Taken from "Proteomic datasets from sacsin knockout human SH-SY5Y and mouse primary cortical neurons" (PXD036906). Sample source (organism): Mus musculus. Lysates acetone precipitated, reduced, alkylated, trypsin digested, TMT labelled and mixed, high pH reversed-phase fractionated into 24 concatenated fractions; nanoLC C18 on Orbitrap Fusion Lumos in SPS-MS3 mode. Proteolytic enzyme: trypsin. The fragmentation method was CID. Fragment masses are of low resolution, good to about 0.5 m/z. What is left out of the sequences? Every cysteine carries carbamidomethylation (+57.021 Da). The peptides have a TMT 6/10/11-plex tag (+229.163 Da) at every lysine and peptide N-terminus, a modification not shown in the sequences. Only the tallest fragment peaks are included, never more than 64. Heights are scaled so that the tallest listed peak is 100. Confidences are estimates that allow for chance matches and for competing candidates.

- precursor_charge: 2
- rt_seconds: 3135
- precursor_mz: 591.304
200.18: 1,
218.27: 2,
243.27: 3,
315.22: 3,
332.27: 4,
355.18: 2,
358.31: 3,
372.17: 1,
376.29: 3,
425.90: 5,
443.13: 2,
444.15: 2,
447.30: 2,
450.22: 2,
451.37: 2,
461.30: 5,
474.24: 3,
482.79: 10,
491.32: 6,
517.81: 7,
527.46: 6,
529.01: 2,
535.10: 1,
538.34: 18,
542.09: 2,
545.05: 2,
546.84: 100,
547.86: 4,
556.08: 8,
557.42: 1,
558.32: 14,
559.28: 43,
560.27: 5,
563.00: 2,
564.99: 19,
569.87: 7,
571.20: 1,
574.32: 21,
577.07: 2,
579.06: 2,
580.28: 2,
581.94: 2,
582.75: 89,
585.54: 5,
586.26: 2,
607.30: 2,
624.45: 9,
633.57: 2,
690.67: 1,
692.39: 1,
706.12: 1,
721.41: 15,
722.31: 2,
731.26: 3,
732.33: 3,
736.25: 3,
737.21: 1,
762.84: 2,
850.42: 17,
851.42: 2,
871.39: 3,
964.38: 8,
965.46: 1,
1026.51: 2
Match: QSLYENQA - 99%
Modifications: only the fixed ones | Bond coverage: 5 of 7 | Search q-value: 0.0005 | Neutral mass: 1180.593 Da
Peak identities: 218.27 = y2, 332.27 = y3, 461.30 = y4, 624.45 = y5, 358.31 = b1, 558.32 = b3, 721.41 = b4, 850.42 = b5, 964.38 = b6, 315.22 = y3-NH3, 443.13 = y4-H2O, 722.31 = b4 isotope, 851.42 = b5 isotope, 965.46 = b6 isotope